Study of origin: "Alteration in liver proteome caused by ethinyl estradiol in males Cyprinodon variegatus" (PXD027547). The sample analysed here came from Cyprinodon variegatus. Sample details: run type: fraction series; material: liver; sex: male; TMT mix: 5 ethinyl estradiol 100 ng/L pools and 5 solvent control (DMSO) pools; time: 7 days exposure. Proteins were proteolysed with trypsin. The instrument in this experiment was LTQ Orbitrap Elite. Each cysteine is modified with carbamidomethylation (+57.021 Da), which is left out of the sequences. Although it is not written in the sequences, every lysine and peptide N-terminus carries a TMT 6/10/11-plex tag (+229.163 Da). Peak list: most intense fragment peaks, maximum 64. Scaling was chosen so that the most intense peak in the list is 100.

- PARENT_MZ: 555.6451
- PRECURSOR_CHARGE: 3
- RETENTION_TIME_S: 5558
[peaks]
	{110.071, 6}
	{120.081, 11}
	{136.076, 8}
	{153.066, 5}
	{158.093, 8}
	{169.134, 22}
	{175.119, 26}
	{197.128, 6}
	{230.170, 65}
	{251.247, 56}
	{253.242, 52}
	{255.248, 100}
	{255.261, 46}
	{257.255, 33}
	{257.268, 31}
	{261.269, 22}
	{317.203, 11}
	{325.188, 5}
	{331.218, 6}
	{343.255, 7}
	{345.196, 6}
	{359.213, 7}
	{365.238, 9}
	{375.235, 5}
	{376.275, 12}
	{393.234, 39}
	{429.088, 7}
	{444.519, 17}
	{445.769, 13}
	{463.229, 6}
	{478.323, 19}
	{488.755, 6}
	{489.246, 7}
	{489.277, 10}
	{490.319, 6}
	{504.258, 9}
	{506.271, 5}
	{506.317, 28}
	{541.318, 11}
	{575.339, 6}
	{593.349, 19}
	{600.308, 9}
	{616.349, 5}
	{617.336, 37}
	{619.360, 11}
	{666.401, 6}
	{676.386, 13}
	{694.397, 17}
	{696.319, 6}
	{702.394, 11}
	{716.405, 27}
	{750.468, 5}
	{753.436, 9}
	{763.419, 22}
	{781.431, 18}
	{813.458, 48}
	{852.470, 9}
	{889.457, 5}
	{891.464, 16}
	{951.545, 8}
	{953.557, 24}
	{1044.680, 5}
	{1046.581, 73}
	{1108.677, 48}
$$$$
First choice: YISTSAPVQNSLR [very strong]
Theoretical neutral mass: 1663.9096 Da; Share of listed intensity explained: 38%; Backbone bonds with an ion: 11 of 12; Precursor neutral mass: 1663.913 Da
Explained peaks:
136.076 → imm Y
158.093 → y1-NH3
175.119 → y1
230.170 → whole tag
325.188 → internal-PVQ
365.238 → a1
375.235 → y3
393.234 → b1
478.323 → a2
489.277 → y4
506.317 → b2
575.339 → b3-H2O
593.349 → b3
600.308 → y5-NH3
617.336 → y5
666.401 → a4
676.386 → b4-H2O
694.397 → b4
716.405 → y6
753.436 → a5
763.419 → b5-H2O
781.431 → b5
813.458 → y7
852.470 → b6